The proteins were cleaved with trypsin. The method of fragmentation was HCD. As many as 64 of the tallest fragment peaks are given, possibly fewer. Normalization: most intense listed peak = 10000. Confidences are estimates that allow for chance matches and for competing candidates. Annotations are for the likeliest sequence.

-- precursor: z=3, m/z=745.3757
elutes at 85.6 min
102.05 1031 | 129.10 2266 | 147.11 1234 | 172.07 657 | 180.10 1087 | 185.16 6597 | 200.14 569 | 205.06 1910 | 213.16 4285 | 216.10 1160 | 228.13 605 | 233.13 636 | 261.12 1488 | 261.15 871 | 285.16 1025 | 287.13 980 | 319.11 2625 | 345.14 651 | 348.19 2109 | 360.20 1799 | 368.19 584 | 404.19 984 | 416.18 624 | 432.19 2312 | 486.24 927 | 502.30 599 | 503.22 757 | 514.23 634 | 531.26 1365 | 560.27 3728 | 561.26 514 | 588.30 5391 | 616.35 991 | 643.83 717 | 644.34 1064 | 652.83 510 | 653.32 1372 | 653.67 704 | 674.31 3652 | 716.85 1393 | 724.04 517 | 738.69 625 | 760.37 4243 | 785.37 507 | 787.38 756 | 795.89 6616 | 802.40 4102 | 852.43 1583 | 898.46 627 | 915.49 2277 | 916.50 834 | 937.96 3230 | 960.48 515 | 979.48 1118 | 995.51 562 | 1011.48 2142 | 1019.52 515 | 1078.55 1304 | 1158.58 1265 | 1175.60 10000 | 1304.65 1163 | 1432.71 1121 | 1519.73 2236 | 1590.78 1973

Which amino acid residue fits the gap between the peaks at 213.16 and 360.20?
The match is methionine (M) with oxidation: gap 147.04, residue mass 147.04.

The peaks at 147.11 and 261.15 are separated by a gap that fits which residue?
The peaks are 114.04 apart, matching asparagine (N) with residue mass 114.04.

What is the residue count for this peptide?
The peptide has 21 residues.

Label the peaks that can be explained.
mz,ion
102.05,imm. E
129.10,y1-H2O
147.11,y1
172.07,internal GN
185.16,a2
200.14,internal NI-CO
205.06,internal M[+15.9949]G
213.16,b2
216.10,internal ASG
228.13,internal NI
233.13,internal LM[+15.9949]-CO
261.12,internal LM[+15.9949]
261.15,y2
285.16,internal GNI
287.13,internal ASGA
319.11,internal M[+15.9949]GN
345.14,internal SGAE
348.19,y3
360.20,b3
432.19,internal LM[+15.9949]GN
502.30,internal PYIK
514.23,b5-NH3
531.26,b5
560.27,y5
588.30,y10^2
616.35,a6
643.83,y11-H2O^2
644.34,b6
652.83,y11^2
674.31,y6
716.85,y13^2
724.04,precursor-CH4SO^3
760.37,y14^2
785.37,y7-NH3
787.38,y15-NH3^2
795.89,y15^2
802.40,b8
852.43,y16^2
898.46,y8-NH3
915.49,y8
937.96,y18^2
979.48,y19-CH4SO^2
995.51,b11-CH4SO
1011.48,y19^2
1078.55,y9
1158.58,y10-NH3
1175.60,y10
1304.65,y11
1432.71,b14
1519.73,y14
1590.78,y15

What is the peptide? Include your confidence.
VLM[+15.9949]GNIASGAEPYIKNPDSNK, probability 0.99

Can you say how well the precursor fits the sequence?
The mass error is +0.2 ppm, as the calculated m/z is 745.3756.

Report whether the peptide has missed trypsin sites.
The number of missed sites is 1: after K15.

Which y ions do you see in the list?
y1, y2, y3, y5, y6, y8, y9, y10, y11, y13, y14, y15, y16, y18 and y19.